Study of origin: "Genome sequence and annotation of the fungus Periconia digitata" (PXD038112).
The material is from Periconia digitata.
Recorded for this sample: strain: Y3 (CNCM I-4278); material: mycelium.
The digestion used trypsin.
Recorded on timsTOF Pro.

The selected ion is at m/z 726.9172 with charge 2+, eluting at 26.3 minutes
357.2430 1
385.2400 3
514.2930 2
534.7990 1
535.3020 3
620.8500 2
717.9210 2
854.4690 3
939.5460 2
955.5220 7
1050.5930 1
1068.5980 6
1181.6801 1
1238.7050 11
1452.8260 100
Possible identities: {"TLGIITKPDELPR": 0.99}
Modifications: none; Elemental formula: C65H113N17O20; Calculated mass: 1451.8348 Da; Precursor mass error: -10.3 ppm; Explained intensity: 27%; Bond coverage: 7 of 12; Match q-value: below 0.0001; Measured neutral mass: 1451.820 Da
Annotation:
357.2430 1 unknown
385.2400 3 b4
514.2930 2 y4
534.7990 1 b10++
535.3020 3 unknown
620.8500 2 unknown
717.9210 2 p-H2O++
854.4690 3 y7
939.5460 2 b9
955.5220 7 y8
1050.5930 1 b10-H2O
1068.5980 6 b10
1181.6801 1 b11
1238.7050 11 y11
1452.8260 100 unknown